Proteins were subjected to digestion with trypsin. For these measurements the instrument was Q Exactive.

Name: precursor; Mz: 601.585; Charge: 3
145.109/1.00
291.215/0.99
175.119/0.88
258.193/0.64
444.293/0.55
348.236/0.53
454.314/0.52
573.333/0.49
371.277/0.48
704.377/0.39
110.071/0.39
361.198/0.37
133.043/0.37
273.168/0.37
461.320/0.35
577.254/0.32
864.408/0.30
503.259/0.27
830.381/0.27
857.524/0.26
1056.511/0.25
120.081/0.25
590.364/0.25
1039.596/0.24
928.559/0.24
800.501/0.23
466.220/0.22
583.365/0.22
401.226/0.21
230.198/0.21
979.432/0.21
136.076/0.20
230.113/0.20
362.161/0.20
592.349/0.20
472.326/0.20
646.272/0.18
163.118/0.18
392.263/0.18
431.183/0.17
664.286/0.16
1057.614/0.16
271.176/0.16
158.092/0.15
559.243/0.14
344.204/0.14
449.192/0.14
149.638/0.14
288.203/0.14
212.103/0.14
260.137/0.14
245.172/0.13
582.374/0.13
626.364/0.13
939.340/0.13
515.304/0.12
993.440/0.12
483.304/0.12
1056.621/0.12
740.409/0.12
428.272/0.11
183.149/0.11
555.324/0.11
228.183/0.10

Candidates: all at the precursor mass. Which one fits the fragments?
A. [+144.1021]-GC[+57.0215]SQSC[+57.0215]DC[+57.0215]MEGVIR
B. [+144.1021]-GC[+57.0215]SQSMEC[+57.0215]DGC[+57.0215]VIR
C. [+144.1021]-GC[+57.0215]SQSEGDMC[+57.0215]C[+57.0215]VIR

A ([+144.1021]-GC[+57.0215]SQSC[+57.0215]DC[+57.0215]MEGVIR). A count of matched b and y ions gives 12 for A, 6 for B and 6 for C.

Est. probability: 99%
What each peak is: 145.109 cleaved tag, 175.119 y1, 444.293 y4, 573.333 y5, 704.377 y6, 133.043 C(cam) immonium, 577.254 b4, 864.408 y7, 979.432 y8, 362.161 b2, 646.272 b5-H2O, 431.183 b3-H2O, 664.286 b5, 271.176 y2-NH3, 158.092 y1-NH3, 559.243 b4-H2O, 449.192 b3, 288.203 y2, 939.340 b7, 555.324 y5-H2O